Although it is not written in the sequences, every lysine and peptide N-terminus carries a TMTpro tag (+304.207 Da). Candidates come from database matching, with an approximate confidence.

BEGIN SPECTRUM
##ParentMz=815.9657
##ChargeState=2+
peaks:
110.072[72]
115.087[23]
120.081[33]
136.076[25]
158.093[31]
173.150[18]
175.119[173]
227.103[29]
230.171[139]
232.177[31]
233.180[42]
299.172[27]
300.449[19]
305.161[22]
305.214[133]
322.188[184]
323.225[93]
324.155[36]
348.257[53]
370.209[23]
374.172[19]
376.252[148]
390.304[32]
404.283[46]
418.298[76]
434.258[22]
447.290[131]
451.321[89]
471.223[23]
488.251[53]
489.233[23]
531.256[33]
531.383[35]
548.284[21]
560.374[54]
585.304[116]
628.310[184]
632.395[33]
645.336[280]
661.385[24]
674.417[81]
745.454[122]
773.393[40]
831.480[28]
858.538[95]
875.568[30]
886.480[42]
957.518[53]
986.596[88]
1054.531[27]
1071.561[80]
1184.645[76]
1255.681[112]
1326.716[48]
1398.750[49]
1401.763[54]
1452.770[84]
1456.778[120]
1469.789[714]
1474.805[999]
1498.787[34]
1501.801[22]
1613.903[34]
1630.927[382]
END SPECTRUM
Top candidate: AALNALQPPEFR (prob. 99%)
Modified residues: only the fixed ones
Share of listed intensity explained: 46%
Cleavages seen: 10 of 11
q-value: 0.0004
Source protein: Vacuolar ATPase assembly integral membrane protein VMA21 (VMA21, Q3ZAQ7)
Location: 7-18
Taxon: Homo sapiens
Order not shown by the fragments: P9-E10
Interpreted peaks:
175.119	y1
322.188	y2
548.284	y4
645.336	y5
773.393	y6
886.480	y7
957.518	y8
1071.561	y9
1184.645	y10
1255.681	y11
376.252	b1
447.290	b2
560.374	b3
674.417	b4
745.454	b5
858.538	b6
986.596	b7
158.093	y1-NH3
305.161	y2-NH3
531.256	y4-NH3
628.310	y5-NH3
1054.531	y9-NH3
348.257	a1
1630.927	p
299.172	int ALN
324.155	int PPE
370.209	int ALNA
374.172	int PEF
471.223	int PPEF
120.081	Imm-F
305.214	tag ion

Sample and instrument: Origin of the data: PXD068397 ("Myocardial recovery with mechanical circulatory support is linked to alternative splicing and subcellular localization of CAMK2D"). The sample comes from Homo sapiens. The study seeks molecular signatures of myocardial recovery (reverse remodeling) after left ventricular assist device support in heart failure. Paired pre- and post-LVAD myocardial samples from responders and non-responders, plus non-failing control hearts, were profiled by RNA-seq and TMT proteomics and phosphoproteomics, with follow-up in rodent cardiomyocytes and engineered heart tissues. The sample was digested using trypsin. Spectrometer: Q Exactive HF-X. Peaks come from MaxQuant's processed lists, in which most multiply charged fragments are given as 1+.